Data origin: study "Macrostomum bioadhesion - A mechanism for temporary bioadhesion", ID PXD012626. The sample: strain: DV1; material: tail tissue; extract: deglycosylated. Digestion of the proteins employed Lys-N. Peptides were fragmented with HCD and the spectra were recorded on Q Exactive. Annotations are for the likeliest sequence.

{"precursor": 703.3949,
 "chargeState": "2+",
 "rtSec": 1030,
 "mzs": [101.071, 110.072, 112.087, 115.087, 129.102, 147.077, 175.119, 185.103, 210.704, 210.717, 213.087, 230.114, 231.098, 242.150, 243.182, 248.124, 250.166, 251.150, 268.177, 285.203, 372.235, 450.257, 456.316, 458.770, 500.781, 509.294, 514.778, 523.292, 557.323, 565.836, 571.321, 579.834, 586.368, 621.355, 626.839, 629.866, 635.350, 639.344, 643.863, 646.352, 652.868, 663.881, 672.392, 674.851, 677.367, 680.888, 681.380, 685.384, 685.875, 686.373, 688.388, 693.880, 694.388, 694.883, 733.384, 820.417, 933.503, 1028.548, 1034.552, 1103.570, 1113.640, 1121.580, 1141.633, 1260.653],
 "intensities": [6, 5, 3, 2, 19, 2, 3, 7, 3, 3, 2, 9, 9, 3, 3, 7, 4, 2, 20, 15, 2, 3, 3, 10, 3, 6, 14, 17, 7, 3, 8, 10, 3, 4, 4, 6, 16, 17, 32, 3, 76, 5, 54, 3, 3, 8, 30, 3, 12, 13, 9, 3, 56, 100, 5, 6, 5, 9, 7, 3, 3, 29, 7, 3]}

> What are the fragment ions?
248.12 y_2+; 646.35 y_5+; 733.38 y_6+; 820.42 y_7+; 933.50 y_8+; 1034.55 y_9+; 1121.58 y_10+; 639.34 y_11++; 285.20 b_2+; 372.24 b_3+; 586.37 b_5+; 458.77 b_8++; 523.29 b_9++; 579.83 b_10++; 643.86 b_11++; 230.11 y_2-H2O+; 231.10 y_2-NH3+; 1103.57 y_10-H2O+; 1260.65 y_11-NH3+; 268.18 b_2-NH3+; 450.26 b_8-NH3++; 1028.55 b_9-NH3+; 514.78 b_9-NH3++; 1141.63 b_10-NH3+; 571.32 b_10-NH3++; 635.35 b_11-NH3++; 694.39 prec-H2O++; 694.88 prec-NH3++; 242.15 internal IQ; 101.07 imm Q; 112.09 imm R-NH3

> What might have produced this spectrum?
KRSTISSREIQT
Chance of being right: 0.99

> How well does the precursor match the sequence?
Theory gives m/z 703.3915; the error is then +4.8 ppm.

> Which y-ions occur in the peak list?
y2, y5, y6, y7, y8, y9, y10 and y11.

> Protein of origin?
Histone H2B (A0A1I8IDS8), residues 300 to 311; it is shared, with other genes numbering 8.

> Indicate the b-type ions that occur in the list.
b2, b3, b5, b8, b9, b10 and b11.